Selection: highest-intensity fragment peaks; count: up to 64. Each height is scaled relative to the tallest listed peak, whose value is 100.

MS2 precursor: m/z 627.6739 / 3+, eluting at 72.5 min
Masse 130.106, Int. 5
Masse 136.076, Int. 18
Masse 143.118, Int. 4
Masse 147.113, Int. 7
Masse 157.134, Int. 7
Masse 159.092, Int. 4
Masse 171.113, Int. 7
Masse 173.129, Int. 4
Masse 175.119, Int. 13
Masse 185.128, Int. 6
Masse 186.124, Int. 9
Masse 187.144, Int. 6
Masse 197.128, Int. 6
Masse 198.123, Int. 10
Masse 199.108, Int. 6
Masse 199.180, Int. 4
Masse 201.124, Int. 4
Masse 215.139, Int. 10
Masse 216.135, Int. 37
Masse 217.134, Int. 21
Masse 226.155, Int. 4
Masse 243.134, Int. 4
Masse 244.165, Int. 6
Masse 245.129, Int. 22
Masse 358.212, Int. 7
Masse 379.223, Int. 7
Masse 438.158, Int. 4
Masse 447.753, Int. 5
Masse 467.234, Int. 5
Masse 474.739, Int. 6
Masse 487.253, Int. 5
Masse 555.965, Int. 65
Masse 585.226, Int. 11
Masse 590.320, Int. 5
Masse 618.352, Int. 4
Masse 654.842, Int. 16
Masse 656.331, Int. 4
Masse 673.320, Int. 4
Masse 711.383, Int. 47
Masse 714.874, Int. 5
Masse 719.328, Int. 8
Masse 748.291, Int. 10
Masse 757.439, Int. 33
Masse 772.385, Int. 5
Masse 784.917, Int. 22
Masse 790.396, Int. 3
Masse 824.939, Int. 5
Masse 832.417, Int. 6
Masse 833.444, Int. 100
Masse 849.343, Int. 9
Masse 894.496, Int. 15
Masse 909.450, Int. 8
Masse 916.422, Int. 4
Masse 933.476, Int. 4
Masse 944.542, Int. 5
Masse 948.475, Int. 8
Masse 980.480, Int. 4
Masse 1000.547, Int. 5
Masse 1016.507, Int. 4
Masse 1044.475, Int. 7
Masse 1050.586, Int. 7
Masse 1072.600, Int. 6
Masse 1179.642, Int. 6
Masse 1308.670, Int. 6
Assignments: 175.119 [y1], 757.439 [y6], 379.223 [y6^2], 894.496 [y7], 447.753 [y7^2], 1050.586 [y9], 1179.642 [y10], 590.320 [y10^2], 1308.670 [y11], 654.842 [y11^2], 711.383 [y12^2], 784.917 [y13^2], 833.444 [y14^2], 555.965 [y14^3], 216.135 [b2], 198.123 [b2-H2O], 199.108 [b2-NH3], 215.139 [IE-CO internal], 217.134 [PF-CO internal], 226.155 [KP internal], 243.134 [IE internal], 245.129 [PF internal], 358.212 [PFI internal], 487.253 [PFIE internal], 673.320 [PFIEEG internal]
Proposed sequence: SKPFIEEGVHPQMLIR (confidence 0.99)
Error: +1.1 ppm
Intensity explained: 67%
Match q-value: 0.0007
From protein: T-complex protein 1 subunit eta (WBGene00273079, A0A2A6C5A1)
Residues: 110-125
Protein's organism: Pristionchus pacificus
Precursor neutral mass: 1880.000 Da
Order taken from the database: S1-K2, G8-V9, P11-I15

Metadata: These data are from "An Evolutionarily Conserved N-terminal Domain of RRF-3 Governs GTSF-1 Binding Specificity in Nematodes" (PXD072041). Species in the dataset: Caenorhabditis briggsae and Pristionchus pacificus. Sample details: material: whole animals (gravid adults); genotype: wild type; treatment: IgG control (rabbit IgG); time: adult; extract: immunoprecipitation. Protein digestion was performed with trypsin. Spectra were acquired by HCD fragmentation; the instrument was Q Exactive Plus.